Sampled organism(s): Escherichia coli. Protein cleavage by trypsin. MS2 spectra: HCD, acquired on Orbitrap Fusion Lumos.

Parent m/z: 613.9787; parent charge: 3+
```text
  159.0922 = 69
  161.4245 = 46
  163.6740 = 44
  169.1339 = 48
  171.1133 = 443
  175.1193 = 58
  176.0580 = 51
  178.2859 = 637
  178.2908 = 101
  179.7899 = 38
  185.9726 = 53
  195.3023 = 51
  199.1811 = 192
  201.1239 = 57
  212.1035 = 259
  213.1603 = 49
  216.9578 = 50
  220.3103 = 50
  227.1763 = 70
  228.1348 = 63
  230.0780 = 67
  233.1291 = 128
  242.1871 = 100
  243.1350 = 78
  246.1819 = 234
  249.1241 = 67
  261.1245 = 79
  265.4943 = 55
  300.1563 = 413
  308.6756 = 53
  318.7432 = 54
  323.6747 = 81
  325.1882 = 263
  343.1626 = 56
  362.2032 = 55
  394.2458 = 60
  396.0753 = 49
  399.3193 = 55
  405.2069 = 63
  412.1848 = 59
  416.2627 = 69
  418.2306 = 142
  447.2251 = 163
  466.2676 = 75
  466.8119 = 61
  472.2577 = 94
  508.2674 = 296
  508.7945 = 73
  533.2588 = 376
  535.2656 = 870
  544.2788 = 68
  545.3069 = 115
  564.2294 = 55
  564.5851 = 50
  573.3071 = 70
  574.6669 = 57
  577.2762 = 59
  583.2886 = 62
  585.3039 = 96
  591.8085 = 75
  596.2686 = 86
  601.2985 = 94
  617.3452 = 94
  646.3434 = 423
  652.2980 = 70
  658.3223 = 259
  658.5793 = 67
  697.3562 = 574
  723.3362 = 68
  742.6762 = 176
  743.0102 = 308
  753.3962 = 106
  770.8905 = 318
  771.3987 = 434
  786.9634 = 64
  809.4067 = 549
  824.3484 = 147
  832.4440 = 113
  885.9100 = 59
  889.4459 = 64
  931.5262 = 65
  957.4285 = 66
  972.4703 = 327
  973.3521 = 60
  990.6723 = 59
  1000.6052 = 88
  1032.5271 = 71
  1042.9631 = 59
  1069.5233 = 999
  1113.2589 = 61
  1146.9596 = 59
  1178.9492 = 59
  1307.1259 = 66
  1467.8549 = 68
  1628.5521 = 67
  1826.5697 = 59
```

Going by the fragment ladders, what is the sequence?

From precursor m/z 613.9787 and charge 3+, the neutral mass comes to 1838.914 Da.

y series, C-terminal end first, starting from the mass of water plus a proton (19.018):
y2 246.1819: +227.1641 = a gap that fits K + V (order open)
y4 418.2306: +172.0487 = a gap that fits D + G (order open)
y5 533.2588: +115.0282 = D
y6 646.3434: +113.0846 = L/I
y7 809.4067: +163.0633 = Y
y8 972.4703: +163.0636 = Y
y9 1069.5233: +97.0530 = P
Delta (MH+ - last y): 770.40 = a gap (residues unknown)

We read the b series from the N-terminus, starting from a proton (1.007):
b2 171.1133: +170.1060 = a gap that fits A + V, or G + L/I (order open)
b3 300.1563: +129.0430 = E
b4 447.2251: +147.0688 = F
b5 544.2788: +97.0537 = P
b6 658.3223: +114.0435 = N
b7 771.3987: +113.0764 = L/I

So far the sequence reads [170.1060 Da]EFPNLPYYLD[172.0487 Da][227.1641 Da], with masses in place of the unread parts. L stands for leucine or isoleucine, which have the same mass.

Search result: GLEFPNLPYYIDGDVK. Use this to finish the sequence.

170.1060 Da is GL, whose residues add up to 170.106.
172.0487 Da is GD, whose residues add up to 172.048.
227.1641 Da is VK, whose residues add up to 227.163.
The peptide's calculated mass is 1838.909 Da.

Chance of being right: 99%
Fragment assignments:
171.11 b2
212.10 internal PN
228.13 internal NL
233.13 internal PY-CO
243.14 internal LE
246.18 y2
261.12 internal PY
300.16 b3
323.67 y6^2+
325.19 internal PNL
405.21 y7^2+
418.23 y4
447.23 b4
472.26 internal FPNL
533.26 y5
535.27 y9^2+
544.28 b5
583.29 y10-NH3^2+
585.30 internal PNLPY
591.81 y10^2+
646.34 y6
652.30 internal PYYID
658.32 b6
697.36 y12^2+
753.40 b7-H2O
770.89 y13^2+
771.40 b7
809.41 y7
972.47 y8
1069.52 y9